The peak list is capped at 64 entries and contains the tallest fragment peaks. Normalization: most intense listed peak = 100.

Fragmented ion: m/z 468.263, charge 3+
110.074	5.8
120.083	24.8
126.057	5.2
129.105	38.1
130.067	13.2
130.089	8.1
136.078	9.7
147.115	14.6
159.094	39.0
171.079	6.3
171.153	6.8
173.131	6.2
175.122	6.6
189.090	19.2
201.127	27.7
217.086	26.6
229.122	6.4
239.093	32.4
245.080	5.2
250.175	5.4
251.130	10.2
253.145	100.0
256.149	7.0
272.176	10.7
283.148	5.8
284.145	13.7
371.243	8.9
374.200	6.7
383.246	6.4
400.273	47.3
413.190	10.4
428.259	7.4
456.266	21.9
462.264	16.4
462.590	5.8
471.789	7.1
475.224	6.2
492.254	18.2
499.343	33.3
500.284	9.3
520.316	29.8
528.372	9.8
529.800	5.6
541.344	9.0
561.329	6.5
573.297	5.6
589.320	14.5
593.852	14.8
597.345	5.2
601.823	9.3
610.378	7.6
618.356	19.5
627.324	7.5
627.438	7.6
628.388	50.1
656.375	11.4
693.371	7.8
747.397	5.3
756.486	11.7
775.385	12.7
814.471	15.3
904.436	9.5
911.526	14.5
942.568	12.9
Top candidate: Q(+0.98)SFPKWKQKPK
Estimated confidence: very low, 35%
Precursor neutral mass: 1401.767 Da
Peak identities:
147.115 y1
471.789 y7^2+
520.316 y8^2+
593.852 y9^2+
217.086 b2
775.385 b6
130.089 y1-NH3
189.090 a2
462.264 parent-H2O^3+
462.590 parent-NH3^3+
120.083 imm F
159.094 imm W

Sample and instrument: Organism: Homo sapiens. Dissociation method: HCD.